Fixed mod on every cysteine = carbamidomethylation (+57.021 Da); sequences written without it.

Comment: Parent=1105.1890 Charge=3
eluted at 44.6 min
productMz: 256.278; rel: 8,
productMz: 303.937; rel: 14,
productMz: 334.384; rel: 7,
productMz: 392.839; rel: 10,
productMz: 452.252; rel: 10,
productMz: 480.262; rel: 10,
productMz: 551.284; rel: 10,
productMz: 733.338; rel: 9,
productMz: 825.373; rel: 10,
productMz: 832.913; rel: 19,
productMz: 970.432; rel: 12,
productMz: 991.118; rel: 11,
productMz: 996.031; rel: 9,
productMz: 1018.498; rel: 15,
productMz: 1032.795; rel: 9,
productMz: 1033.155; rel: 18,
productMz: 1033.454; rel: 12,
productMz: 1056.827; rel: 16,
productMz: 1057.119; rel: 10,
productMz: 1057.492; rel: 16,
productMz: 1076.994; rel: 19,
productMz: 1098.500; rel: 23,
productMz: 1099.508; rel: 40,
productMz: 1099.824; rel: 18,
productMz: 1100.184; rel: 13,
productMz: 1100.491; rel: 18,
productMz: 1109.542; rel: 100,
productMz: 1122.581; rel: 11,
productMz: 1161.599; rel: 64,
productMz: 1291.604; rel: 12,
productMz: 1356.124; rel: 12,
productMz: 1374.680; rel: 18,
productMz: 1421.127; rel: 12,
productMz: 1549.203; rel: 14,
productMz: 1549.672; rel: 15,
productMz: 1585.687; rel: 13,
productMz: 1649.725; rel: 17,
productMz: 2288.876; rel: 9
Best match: SALAHALQSSRHDCDLLREQYEEEQEAK
Chance of being right: 0.60
Close rivals: none
Measured neutral mass: 3312.545 Da
Marked peaks:
productMz: 256.278; rel: 8; id: none,
productMz: 303.937; rel: 14; id: none,
productMz: 334.384; rel: 7; id: none,
productMz: 392.839; rel: 10; id: none,
productMz: 452.252; rel: 10; id: none,
productMz: 480.262; rel: 10; id: b5,
productMz: 551.284; rel: 10; id: b6,
productMz: 733.338; rel: 9; id: y6,
productMz: 825.373; rel: 10; id: b15^2,
productMz: 832.913; rel: 19; id: y13^2,
productMz: 970.432; rel: 12; id: y15^2,
productMz: 991.118; rel: 11; id: none,
productMz: 996.031; rel: 9; id: none,
productMz: 1018.498; rel: 15; id: none,
productMz: 1032.795; rel: 9; id: none,
productMz: 1033.155; rel: 18; id: none,
productMz: 1033.454; rel: 12; id: none,
productMz: 1056.827; rel: 16; id: none,
productMz: 1057.119; rel: 10; id: none,
productMz: 1057.492; rel: 16; id: none,
productMz: 1076.994; rel: 19; id: none,
productMz: 1098.500; rel: 23; id: none,
productMz: 1099.508; rel: 40; id: precursor-NH3^3,
productMz: 1099.824; rel: 18; id: none,
productMz: 1100.184; rel: 13; id: none,
productMz: 1100.491; rel: 18; id: none,
productMz: 1109.542; rel: 100; id: none,
productMz: 1122.581; rel: 11; id: b11,
productMz: 1161.599; rel: 64; id: none,
productMz: 1291.604; rel: 12; id: none,
productMz: 1356.124; rel: 12; id: none,
productMz: 1374.680; rel: 18; id: b13,
productMz: 1421.127; rel: 12; id: none,
productMz: 1549.203; rel: 14; id: none,
productMz: 1549.672; rel: 15; id: none,
productMz: 1585.687; rel: 13; id: none,
productMz: 1649.725; rel: 17; id: b15,
productMz: 2288.876; rel: 9; id: none

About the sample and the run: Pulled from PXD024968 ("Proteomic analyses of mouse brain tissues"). The sample is from Mus musculus. Digest: trypsin. Instrument = Q Exactive HF; fragmentation = HCD.